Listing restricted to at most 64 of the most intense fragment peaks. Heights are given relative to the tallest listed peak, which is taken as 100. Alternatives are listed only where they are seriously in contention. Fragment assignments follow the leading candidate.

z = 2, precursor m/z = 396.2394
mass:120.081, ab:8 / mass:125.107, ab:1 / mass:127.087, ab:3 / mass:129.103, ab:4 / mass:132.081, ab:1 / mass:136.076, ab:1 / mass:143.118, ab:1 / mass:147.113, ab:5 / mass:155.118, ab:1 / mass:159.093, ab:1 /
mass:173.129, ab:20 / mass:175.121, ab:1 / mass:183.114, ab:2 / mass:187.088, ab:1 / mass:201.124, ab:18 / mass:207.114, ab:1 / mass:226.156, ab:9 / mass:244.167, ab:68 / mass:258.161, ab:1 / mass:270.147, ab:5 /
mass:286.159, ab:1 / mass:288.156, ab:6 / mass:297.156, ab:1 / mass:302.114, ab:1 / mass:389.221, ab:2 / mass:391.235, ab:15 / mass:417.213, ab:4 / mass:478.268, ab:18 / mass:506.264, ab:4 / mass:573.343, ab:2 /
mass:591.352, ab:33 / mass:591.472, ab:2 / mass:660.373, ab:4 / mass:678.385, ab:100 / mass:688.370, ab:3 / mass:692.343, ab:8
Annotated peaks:
147.113 y1
244.167 y2
391.235 y3
478.268 y4
591.352 y5
678.385 y6
201.124 b2
129.103 y1-H2O
226.156 y2-H2O
573.343 y5-H2O
660.373 y6-H2O
183.114 b2-H2O
173.129 a2
270.147 int SLS-H2O
288.156 int SLS
120.081 imm. F
Candidate: ISLSFPK
P(correct): 0.99
Lower-ranked matches: none found
Elemental formula: C38H62N8O10; Error: +6.8 ppm; Backbone bonds with an ion: 6 of 6; Protein's organism: Methanococcus maripaludis

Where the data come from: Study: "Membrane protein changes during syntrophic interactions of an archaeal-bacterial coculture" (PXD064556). Organisms in this study: Nitratidesulfovibrio vulgaris str. Hildenborough and Methanococcus maripaludis S2. Experimental condition: material: whole cells; medium: CCMA medium, anaerobic, 37 °C; time: stationary phase. The digestion used trypsin. Instrument = Orbitrap Exploris 480; fragmentation = HCD.